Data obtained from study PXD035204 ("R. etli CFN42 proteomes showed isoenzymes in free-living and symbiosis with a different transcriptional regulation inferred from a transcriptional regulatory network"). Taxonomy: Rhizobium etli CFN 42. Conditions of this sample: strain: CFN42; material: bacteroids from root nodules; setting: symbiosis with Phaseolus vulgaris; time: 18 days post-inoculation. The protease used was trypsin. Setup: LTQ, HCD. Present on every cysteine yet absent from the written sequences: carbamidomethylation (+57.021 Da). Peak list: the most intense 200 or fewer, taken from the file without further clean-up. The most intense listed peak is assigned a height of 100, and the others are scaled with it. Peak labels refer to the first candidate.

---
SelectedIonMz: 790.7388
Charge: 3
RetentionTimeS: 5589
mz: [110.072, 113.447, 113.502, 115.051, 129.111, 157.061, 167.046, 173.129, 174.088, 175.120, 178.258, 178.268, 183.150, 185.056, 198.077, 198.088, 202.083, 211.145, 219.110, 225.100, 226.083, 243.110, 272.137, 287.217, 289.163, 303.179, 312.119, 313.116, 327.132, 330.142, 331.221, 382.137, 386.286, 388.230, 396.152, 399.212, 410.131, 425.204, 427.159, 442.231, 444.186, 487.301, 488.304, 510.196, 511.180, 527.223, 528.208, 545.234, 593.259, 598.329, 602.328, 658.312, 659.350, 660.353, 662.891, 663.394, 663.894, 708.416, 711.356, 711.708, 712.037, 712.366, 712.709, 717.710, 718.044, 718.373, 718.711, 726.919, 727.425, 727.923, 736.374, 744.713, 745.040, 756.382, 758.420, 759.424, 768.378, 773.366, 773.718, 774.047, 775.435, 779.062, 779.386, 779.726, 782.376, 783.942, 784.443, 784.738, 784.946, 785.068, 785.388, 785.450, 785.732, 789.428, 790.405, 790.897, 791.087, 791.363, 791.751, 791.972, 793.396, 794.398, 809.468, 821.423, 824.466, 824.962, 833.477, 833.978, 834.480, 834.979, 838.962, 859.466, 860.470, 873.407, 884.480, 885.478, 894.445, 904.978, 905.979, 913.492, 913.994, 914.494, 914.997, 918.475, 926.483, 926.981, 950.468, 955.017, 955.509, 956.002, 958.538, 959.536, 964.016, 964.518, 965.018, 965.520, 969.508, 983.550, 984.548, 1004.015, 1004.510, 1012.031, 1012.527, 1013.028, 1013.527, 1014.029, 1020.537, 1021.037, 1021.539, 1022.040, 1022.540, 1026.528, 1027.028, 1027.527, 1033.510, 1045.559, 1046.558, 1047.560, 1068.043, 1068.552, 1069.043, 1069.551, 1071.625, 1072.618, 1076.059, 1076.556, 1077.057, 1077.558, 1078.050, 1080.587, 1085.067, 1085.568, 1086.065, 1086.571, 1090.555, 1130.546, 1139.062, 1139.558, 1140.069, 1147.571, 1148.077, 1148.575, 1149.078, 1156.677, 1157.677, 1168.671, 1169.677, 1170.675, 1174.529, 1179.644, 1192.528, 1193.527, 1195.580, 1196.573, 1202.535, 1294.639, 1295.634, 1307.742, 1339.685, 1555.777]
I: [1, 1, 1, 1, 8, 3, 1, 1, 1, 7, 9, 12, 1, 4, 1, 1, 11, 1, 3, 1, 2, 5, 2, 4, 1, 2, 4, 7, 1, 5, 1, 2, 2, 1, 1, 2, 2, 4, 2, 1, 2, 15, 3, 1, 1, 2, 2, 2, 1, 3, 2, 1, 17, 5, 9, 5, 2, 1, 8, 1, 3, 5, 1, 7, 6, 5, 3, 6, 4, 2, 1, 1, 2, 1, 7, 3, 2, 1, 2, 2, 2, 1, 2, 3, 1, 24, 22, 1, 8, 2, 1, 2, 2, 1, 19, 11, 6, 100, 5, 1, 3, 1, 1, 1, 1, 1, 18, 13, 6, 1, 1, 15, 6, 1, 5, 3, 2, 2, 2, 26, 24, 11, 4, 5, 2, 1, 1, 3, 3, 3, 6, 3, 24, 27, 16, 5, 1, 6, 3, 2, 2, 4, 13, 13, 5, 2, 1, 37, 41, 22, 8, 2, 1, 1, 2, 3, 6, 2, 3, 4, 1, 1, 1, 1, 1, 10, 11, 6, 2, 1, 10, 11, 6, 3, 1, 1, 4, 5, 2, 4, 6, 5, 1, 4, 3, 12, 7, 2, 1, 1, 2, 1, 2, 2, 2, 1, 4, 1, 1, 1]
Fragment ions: 175.120 [y1], 289.163 [y2], 388.230 [y3], 487.301 [y4], 602.328 [y5], 659.350 [y6], 758.420 [y7], 859.466 [y8], 958.538 [y9], 1071.625 [y10], 1168.671 [y11], 662.891 [y12 2+], 726.919 [y13 2+], 783.942 [y14 2+], 833.477 [y15 2+], 913.492 [y16 2+], 964.016 [y17 2+], 1021.037 [y18 2+], 1085.067 [y19 2+], 202.083 [b2], 330.142 [b3], 444.186 [b4], 545.234 [b5], 1202.535 [b10], 756.382 [b13 2+], 272.137 [y2-NH3], 1307.742 [y12-NH3], 775.435 [y14-NH3 2+], 824.466 [y15-H2O 2+], 904.978 [y16-NH3 2+], 955.017 [y17-H2O 2+], 955.509 [y17-NH3 2+], 1012.031 [y18-H2O 2+], 1012.527 [y18-NH3 2+], 1076.059 [y19-H2O 2+], 1076.556 [y19-NH3 2+], 185.056 [b2-NH3], 313.116 [b3-NH3], 427.159 [b4-NH3], 527.223 [b5-H2O], 528.208 [b5-NH3], 593.259 [b10-NH3 2+], 174.088 [a2], 784.738 [parent-H2O 3+], 785.068 [parent-NH3 3+], 183.150 [internal PL-CO], 211.145 [internal PL], 243.110 [internal NQ], 399.212 [internal NQR], 488.304 [y4 M+1], 660.353 [y6 M+1], 663.394 [y12 2+ M+1], 663.894 [y12 2+ M+2], 727.425 [y13 2+ M+1], 727.923 [y13 2+ M+2], 759.424 [y7 M+1], 784.443 [y14 2+ M+1], 784.946 [y14 2+ M+2], 785.450 [y14 2+ M+3], 824.962 [y15-H2O 2+ M+1], 833.978 [y15 2+ M+1], 834.480 [y15 2+ M+2], 834.979 [y15 2+ M+3], 860.470 [y8 M+1], 913.994 [y16 2+ M+1], 914.494 [y16 2+ M+2], 914.997 [y16 2+ M+3], 956.002 [y17-NH3 2+ M+1], 959.536 [y9 M+1], 964.518 [y17 2+ M+1], 965.018 [y17 2+ M+2], 965.520 [y17 2+ M+3], 1013.028 [y18-NH3 2+ M+1], 1013.527 [y18-NH3 2+ M+2], 1014.029 [y18-NH3 2+ M+3], 1021.539 [y18 2+ M+1], 1022.040 [y18 2+ M+2], 1022.540 [y18 2+ M+3], 1077.057 [y19-NH3 2+ M+1], 1077.558 [y19-NH3 2+ M+2], 1078.050 [y19-NH3 2+ M+3], 1085.568 [y19 2+ M+1], 1086.065 [y19 2+ M+2], 1086.571 [y19 2+ M+3], 1169.677 [y11 M+1], 1170.675 [y11 M+2]
Hits:
#1 SNQNTCVNQRPLVTVGDVVNR - 99%
Mods: only the fixed ones
Mass error: +3.2 ppm
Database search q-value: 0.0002
From protein: DNA-directed RNA polymerase subunit beta (rpoB, Q2K9M4)
Species: Rhizobium etli
Observed mass: 2369.195 Da
Order taken from the database: S1-N2